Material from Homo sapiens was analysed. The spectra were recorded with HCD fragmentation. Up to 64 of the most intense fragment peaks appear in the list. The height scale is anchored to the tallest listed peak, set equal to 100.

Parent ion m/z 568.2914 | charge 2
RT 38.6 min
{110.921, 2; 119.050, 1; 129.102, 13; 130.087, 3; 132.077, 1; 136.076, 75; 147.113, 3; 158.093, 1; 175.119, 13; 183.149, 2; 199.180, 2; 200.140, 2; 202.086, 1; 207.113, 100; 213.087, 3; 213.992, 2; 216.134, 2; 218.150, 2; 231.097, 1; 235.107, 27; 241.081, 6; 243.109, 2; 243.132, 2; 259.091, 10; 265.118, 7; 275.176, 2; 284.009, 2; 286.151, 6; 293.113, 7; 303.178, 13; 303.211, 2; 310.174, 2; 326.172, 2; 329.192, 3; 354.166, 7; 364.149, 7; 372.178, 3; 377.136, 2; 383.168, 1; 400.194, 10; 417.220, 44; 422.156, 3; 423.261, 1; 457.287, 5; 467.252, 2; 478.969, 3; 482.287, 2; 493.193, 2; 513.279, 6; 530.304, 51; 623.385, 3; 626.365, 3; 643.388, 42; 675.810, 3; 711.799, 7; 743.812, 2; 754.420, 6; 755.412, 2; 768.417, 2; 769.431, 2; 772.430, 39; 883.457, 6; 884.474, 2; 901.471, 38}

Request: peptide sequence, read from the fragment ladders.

Given a precursor m/z of 568.2914 and a charge of 2+, the neutral mass equals 1134.568 Da.

y ladder from the C-terminus, baseline water + proton = 19.018:
y1 175.119: +156.101 = R
y2 303.178: +128.059 = Q
y3 417.220: +114.042 = N
y4 530.304: +113.084 = L/I
y5 643.388: +113.084 = L/I
y6 772.430: +129.042 = E
y7 901.471: +129.041 = E
From the last y ion up to MH+: 234.10 = a gap, perhaps A + Y, or F + S, or H + P

From a start of one proton (1.007), the b ions read from the N-terminal end:
b2 235.107: +234.100 = a gap, perhaps A + Y, or F + S, or H + P
b3 364.149: +129.042 = E
b4 493.193: +129.044 = E

These singly charged ions give only part of the sequence: <gap 234.100>EELLNQR. L stands for leucine or isoleucine, which have the same mass.

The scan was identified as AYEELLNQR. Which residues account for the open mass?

AY accounts for the 234.100 gap (calc. 234.100).
Whole peptide: calculated 1134.567 Da, measured 1134.568.

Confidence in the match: 99%
Annotated peaks: a2 at 207.113, imm Y at 136.076, y4 at 530.304, y3 at 417.220, y5 at 643.388, y6 at 772.430, y7 at 901.471, b2 at 235.107, y1 at 175.119, y2 at 303.178, y3-NH3 at 400.194, int EE at 259.091, int EEL-H2O at 354.166, b3 at 364.149, int YE at 293.113, int YE-CO at 265.118, y4-NH3 at 513.279, y6-H2O at 754.420, y7-H2O at 883.457, y2-NH3 at 286.151, int EE-H2O at 241.081, y5-NH3 at 626.365, int YEE at 422.156, int EEL at 372.178, int NQ at 243.109, b4 at 493.193, int EL at 243.132, y1-NH3 at 158.093, int EE-CO at 231.097